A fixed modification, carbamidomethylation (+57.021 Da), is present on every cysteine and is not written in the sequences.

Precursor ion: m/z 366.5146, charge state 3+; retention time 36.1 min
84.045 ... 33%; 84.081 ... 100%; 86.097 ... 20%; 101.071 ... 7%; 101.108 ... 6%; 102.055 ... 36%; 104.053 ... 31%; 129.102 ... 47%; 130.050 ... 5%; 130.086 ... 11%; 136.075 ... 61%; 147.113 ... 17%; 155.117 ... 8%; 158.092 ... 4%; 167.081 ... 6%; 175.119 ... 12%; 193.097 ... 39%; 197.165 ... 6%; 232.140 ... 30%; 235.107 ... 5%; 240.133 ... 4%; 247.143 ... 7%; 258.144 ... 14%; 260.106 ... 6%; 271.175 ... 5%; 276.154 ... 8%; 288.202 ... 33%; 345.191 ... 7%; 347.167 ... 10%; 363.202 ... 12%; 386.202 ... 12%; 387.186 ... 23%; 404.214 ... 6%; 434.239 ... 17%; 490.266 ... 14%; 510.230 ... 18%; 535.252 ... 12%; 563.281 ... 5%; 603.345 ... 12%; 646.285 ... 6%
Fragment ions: 147.113 (y1) | 276.154 (y2) | 404.214 (y3) | 535.252 (y4) | 363.202 (b3) | 434.239 (b4) | 563.281 (b5) | 129.102 (y1-H2O) | 130.086 (y1-NH3) | 258.144 (y2-H2O) | 386.202 (y3-H2O) | 387.186 (y3-NH3) | 646.285 (y5-H2O) | 345.191 (b3-H2O) | 101.108 (a1) | 84.045 (immonium E-H2O) | 84.081 (immonium K-NH3) | 101.071 (immonium Q) | 102.055 (immonium E) | 104.053 (immonium M) | 136.075 (immonium Y)
ID: KAYAEMQEK (0.99)
Modified residues: none; Chemical formula: C47H76N12O16S; Monoisotopic mass: 1096.5223 Da; Precursor mass error: -0.3 ppm; Backbone bonds with an ion: 6 of 8; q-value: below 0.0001

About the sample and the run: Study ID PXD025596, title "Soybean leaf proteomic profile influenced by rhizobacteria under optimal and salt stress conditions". The analysed material came from Glycine max. Leaf protein extracted with a plant total protein kit after methanol/acetone washes, tryptic digestion, shotgun LC-MS/MS on Orbitrap, Mascot search against soybean RefSeq. Recorded for this sample: material: leaf; setting: growth chamber, vermiculite; time: 28 days after planting. The enzyme used for digestion was trypsin. The measurements were made on Q Exactive HF.